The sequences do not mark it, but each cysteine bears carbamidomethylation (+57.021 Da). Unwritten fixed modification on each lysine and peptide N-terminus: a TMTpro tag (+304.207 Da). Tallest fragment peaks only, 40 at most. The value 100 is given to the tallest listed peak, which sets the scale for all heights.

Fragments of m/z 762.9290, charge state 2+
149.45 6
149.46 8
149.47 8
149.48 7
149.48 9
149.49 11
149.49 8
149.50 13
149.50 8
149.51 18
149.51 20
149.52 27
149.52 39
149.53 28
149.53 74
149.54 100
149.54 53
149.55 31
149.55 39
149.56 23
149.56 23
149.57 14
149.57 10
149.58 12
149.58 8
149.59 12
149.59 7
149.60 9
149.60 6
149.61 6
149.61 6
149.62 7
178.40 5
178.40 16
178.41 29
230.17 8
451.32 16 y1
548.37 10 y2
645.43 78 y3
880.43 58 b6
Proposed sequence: GSTTNDPPK (probable)
Calculated monoisotopic mass: 1523.8441 Da
Explained intensity: 19%
Bond coverage: 3 of 8
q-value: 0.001
Source protein: Ribosomal RNA-processing protein 8 (RRP8, O43159)
Measured neutral mass: 1523.843 Da
Order not fixed by the main ion series: G1-D6

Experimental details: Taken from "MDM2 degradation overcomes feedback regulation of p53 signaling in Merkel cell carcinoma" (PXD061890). This one is from Homo sapiens. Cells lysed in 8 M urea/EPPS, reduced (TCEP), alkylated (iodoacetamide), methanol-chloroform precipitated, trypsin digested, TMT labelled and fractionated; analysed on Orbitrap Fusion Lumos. Proteins were cut into peptides with trypsin. The spectra come from Orbitrap Fusion Lumos, and fragmentation was by HCD.